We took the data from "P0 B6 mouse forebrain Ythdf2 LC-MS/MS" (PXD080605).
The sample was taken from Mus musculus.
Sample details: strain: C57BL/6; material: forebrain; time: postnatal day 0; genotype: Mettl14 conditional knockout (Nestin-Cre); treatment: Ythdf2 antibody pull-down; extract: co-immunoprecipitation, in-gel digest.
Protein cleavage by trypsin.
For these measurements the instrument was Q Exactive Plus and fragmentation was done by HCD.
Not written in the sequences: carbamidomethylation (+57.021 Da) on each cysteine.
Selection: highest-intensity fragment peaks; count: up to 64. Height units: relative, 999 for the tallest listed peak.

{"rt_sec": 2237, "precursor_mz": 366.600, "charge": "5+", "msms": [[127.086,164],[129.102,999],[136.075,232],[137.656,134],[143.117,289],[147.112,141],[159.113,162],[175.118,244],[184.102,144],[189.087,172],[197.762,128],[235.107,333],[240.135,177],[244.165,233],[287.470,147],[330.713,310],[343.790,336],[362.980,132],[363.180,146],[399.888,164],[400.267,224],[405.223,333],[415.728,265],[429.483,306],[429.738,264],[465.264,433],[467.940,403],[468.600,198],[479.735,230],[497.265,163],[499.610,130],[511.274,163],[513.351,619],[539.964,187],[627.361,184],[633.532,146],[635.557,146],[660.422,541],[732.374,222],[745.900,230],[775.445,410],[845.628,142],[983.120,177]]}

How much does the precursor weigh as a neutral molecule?
From (m/z − 1.00728) × 5 we get 1827.964 Da.

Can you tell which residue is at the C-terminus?
Lysine, K.

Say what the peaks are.
y1-H2O (129.10), y1 (147.11), y2 (244.17), y5++ (330.71), y14^5 (343.79), y3 (400.27), y11+++ (467.94), y4 (513.35), y13+++ (539.96), y5 (660.42), y6 (775.45)

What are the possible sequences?
GGPSEVRENKDFIRPK (high)